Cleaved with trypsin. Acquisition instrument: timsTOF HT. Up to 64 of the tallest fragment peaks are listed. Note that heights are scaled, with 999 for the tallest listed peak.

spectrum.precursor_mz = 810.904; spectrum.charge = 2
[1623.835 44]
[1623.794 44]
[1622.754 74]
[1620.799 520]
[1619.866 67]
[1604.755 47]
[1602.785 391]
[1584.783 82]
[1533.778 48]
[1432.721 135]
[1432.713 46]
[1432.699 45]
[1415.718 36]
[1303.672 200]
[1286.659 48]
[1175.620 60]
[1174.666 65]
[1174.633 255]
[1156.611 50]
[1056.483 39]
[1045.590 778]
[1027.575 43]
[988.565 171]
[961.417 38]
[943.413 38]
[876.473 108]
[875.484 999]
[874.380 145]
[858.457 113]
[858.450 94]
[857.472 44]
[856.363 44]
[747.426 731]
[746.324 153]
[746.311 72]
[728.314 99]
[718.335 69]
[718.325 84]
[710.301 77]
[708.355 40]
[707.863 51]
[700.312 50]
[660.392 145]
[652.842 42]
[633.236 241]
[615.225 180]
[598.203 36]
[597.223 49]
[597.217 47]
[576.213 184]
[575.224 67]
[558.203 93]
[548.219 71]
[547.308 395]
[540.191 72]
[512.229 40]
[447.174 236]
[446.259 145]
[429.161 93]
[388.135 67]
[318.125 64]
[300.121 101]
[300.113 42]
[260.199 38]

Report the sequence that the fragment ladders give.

The precursor, m/z 810.904 with charge state 2+, has neutral mass 1619.793 Da.

y ions, from the C-terminus, starting at water plus a proton (19.018):
y2 260.199: +241.181 = a mass that would fit K + L/I
y? 446.259: +186.060 = a mass that would fit W, or A + D, or E + G
y? 547.308: +101.049 = T
y? 660.392: +113.084 = L/I
y? 747.426: +87.034 = S
y? 875.484: +128.058 = Q
y? 988.565: +113.081 = L/I
y? 1045.590: +57.025 = G
y? 1174.633: +129.043 = E
y? 1303.672: +129.039 = E
y? 1432.713: +129.041 = E
y? 1533.778: +101.065 = T
The whole peptide (MH+) lies 87.02 above the last y ion, matching S

b series, N-terminal end first, starting from the mass of a proton (1.007):
b? 318.125: +317.118 = a mass that would fit M + W
b? 447.174: +129.049 = E
b? 576.213: +129.039 = E
b? 633.236: +57.023 = G
b? 746.324: +113.088 = L/I
b? 874.380: +128.056 = Q
b? 961.417: +87.037 = S

Partial sequence: STEEEGLQSLT[gap 186.060][gap 241.181]. L = Leu or Ile.

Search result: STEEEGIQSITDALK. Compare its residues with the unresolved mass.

DA weighs 186.064, for the gap of 186.060.
LK weighs 241.179, for the gap of 241.181.
The peptide's calculated mass is 1619.789 Da.

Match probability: 0.99
Peaks accounted for:
y2: 260.199
y4: 446.259
y5: 547.308
y6: 660.392
y7: 747.426
y8: 875.484
y9: 988.565
y10: 1045.590
y11: 1174.633
y12: 1303.672
y13: 1432.713
y14: 1533.778
b3: 318.125
b4: 447.174
b5: 576.213
b6: 633.236
b7: 746.324
b8: 874.380
b9: 961.417
y8-18: 857.472
y8-17: 858.457
y10-18: 1027.575
y11-18: 1156.611
y12-17: 1286.659
y13-17: 1415.718
y13-18(2+): 707.863
y13-17(2+): 708.355
b3-18: 300.121
b4-18: 429.161
b5-18: 558.203
b6-18: 615.225
b7-18: 728.314
b8-18: 856.363
b9-18: 943.413
b10-18: 1056.483
a5: 548.219
a7: 718.325
precursor: 1620.799
internal EEE: 388.135